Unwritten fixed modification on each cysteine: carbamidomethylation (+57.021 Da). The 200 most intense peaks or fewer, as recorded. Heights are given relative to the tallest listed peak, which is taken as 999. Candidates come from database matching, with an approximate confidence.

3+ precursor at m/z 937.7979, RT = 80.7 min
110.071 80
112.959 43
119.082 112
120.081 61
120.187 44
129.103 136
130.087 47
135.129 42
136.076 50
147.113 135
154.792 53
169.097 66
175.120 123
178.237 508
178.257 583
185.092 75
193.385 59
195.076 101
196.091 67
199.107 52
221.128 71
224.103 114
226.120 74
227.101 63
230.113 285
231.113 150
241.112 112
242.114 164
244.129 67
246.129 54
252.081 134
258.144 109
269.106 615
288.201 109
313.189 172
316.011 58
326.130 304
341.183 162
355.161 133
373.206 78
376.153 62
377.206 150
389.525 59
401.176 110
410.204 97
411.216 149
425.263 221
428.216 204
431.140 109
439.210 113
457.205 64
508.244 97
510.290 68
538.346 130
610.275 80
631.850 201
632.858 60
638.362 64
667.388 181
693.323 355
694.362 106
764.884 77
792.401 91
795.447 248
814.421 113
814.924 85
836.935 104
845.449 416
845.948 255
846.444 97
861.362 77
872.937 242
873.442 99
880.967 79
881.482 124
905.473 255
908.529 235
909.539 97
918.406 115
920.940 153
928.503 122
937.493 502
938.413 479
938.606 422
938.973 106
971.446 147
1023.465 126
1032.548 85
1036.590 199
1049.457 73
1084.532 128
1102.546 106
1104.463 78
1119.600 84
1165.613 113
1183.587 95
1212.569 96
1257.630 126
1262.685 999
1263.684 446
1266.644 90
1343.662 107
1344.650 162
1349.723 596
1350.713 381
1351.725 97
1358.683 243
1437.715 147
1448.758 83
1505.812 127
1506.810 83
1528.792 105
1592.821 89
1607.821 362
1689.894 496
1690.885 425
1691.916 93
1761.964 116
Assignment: TQSGTCLMTAAPSGVSPEQLQELHLR
Confidence: 99%
Could also be: none close
Molecular formula: C117H195N35O41S2 | Calculated monoisotopic mass: 2810.3691 Da | Explained intensity: 40% | Backbone bonds with an ion: 17 of 25
Explained peaks: Imm-H 110.071, y1 175.120, int PSG-H2O 224.103, int TAA-H2O 226.120, b2 230.113, int PSG 242.114, int TAA 244.129, y2 288.201, int TAAP 341.183, int PEQ 355.161, y3 425.263, int PSGVS 428.216, b5-H2O 457.205, y8-NH3++ 510.290, y4 538.346, y10++ 631.850, y5 667.388, y6 795.447, y15-NH3++ 836.935, y15++ 845.449, y15++ isotope 845.948, y15++ 2nd isotope 846.444, b8-H2O 861.362, y16++ 880.967, y7 908.529, y7 isotope 909.539, y19++ 1032.548, y8 1036.590, b11-H2O 1104.463, y9 1165.613, y10 1262.685, y10 isotope 1263.684, y11 1349.723, y13 1505.812, y13 isotope 1506.810, y14 1592.821, y15 1689.894, y15 isotope 1690.885
Apparently also in the isolation window: MHGLGNDFVLVNAMTEK, charge 2, m/z 938.46; its peaks: y1 147.113, b2 269.106, b3 326.130, b4 439.210, y4 508.244, b6 610.275, y6 693.323, y8 905.473, b9 971.446, b11 1183.587, y11 1266.644

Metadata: Sample organism: Moorella thermoacetica ATCC 39073. The enzyme used for digestion was trypsin. The instrument in this experiment was Orbitrap Fusion Lumos; ions were fragmented by HCD.